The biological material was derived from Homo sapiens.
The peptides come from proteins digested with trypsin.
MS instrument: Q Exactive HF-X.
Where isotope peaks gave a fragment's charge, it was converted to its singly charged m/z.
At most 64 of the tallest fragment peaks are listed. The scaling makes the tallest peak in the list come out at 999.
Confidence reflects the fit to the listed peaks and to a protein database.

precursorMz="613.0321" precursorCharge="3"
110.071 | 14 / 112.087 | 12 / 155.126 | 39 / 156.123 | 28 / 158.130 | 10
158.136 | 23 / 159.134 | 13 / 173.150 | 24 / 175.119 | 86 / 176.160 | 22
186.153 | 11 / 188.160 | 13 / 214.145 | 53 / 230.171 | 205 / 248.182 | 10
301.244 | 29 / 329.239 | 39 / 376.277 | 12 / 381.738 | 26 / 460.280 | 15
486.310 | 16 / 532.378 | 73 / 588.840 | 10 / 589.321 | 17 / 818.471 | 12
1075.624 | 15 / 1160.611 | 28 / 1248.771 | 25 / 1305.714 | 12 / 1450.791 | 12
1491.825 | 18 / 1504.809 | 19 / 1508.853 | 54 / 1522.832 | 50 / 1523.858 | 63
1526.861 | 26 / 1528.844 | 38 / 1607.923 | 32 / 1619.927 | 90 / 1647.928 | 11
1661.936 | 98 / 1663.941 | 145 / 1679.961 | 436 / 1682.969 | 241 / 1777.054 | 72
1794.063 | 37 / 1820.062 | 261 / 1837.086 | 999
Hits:
  (+229.16)-VMEK(+229.16)ETEK(+229.16)R (90%)
Mods: a TMT 6/10/11-plex tag on the N-terminus, a TMT 6/10/11-plex tag on K4 and a TMT 6/10/11-plex tag on K8; Chemical formula: C71[13C]12H144N17[15N]3O23S; Monoisotopic mass: 1836.0748 Da; Precursor error: -0.2 ppm; Cleavages seen: 7 of 8; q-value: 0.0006; Organism: Homo sapiens; Precursor neutral mass: 1836.074 Da
Fragment ions:
1837.086 prec
230.171 tag ion
175.119 y1
532.378 y2
1508.853 y8
329.239 b1
301.244 a1
381.738 y4++
1248.771 y6
1491.825 y8-NH3
589.321 b3
460.280 b2
1075.624 b5
1305.714 b7
112.087 immonium R-NH3
588.840 b6++